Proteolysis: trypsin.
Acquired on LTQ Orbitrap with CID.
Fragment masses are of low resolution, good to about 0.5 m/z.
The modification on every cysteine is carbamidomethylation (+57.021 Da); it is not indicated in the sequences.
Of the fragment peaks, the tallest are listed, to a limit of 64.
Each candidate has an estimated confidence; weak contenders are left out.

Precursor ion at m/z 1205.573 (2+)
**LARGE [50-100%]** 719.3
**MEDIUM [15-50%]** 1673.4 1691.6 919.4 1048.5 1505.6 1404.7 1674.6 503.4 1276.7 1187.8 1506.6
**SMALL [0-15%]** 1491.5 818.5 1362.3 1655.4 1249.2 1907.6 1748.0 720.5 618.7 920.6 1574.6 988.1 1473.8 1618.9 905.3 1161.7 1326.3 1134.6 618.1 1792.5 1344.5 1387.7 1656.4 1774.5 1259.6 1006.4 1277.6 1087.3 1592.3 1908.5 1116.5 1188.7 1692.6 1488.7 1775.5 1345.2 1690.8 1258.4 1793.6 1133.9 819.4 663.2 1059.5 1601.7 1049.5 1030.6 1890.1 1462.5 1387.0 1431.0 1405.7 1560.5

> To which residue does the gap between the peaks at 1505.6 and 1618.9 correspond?
Subtraction gives 113.3, which matches the residue mass of leucine or isoleucine (L/I) (113.1).

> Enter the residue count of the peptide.
The peptide has 21 residues.

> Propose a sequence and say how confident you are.
AFEDEAELTQDIETVTDNLTR
How sure: 99%

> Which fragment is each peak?
503.4 (y4), 618.1 (y5), 663.2 (b6), 719.3 (y6), 720.5 (y6 M+1), 818.5 (y7), 819.4 (y7 M+1), 905.3 (b8), 919.4 (y8), 988.1 (b9-H2O), 1006.4 (b9), 1048.5 (y9), 1049.5 (y9 M+1), 1116.5 (b10-H2O), 1134.6 (b10), 1161.7 (y10), 1259.6 (y11-NH3), 1276.7 (y11), 1277.6 (y11 M+1), 1344.5 (b12-H2O), 1387.7 (y12-NH3), 1404.7 (y12), 1405.7 (y12 M+1), 1473.8 (b13-H2O), 1488.7 (y13-NH3), 1491.5 (b13), 1505.6 (y13), 1506.6 (y13 M+1), 1574.6 (b14-H2O), 1601.7 (y14-NH3), 1618.9 (y14), 1691.6 (b15), 1692.6 (b15 M+1), 1748.0 (y15), 1907.6 (b17), 1908.5 (b17 M+1)